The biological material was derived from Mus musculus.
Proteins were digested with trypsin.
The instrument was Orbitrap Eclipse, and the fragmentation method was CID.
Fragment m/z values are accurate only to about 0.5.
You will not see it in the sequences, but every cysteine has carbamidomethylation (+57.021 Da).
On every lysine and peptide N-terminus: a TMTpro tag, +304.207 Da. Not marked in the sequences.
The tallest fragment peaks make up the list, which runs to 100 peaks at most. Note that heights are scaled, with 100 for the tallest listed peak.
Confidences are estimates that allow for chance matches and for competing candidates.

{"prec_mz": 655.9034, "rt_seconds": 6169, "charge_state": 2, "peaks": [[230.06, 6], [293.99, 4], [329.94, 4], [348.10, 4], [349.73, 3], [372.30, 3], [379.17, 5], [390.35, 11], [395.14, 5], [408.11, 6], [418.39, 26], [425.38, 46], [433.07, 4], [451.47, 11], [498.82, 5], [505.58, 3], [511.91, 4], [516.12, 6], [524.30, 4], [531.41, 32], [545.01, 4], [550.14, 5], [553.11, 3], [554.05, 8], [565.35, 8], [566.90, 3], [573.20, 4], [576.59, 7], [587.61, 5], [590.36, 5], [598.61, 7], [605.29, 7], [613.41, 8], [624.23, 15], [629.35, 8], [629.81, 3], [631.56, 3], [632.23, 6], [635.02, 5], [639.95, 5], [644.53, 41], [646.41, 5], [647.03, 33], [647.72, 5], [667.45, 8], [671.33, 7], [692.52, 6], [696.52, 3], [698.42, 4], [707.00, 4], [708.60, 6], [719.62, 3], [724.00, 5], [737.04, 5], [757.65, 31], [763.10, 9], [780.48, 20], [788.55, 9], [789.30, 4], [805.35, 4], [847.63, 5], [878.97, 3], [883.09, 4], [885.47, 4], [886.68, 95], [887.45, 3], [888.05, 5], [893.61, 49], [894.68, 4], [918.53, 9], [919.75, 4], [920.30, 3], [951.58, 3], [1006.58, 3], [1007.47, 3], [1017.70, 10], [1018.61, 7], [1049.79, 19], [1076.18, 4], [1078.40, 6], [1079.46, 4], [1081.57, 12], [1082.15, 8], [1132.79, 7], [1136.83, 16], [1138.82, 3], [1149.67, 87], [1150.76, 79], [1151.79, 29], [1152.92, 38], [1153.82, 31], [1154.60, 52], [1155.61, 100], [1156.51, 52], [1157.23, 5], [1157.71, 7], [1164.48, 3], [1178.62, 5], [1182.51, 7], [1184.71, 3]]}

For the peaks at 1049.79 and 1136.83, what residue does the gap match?
The gap comes to 87.04. The residue that fits is serine (S), residue mass 87.03.

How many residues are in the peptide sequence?
Peptide length = 8 residues.

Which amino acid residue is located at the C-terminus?
Arginine [R].

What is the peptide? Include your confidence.
1. LLILEYSR | 99%

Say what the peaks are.
390.35  a1
418.39  b1
425.38  y3
531.41  b2
644.53  b3
647.03  precursor-18^2+
667.45  y5
757.65  b4
780.48  y6
886.68  b5
893.61  y7
894.68  y7 13C
1049.79  b6
1136.83  b7

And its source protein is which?
Nardilysin (Nrdc, Q8BHG1), residues 829 to 836.

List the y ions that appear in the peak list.
y3, y5, y6 and y7.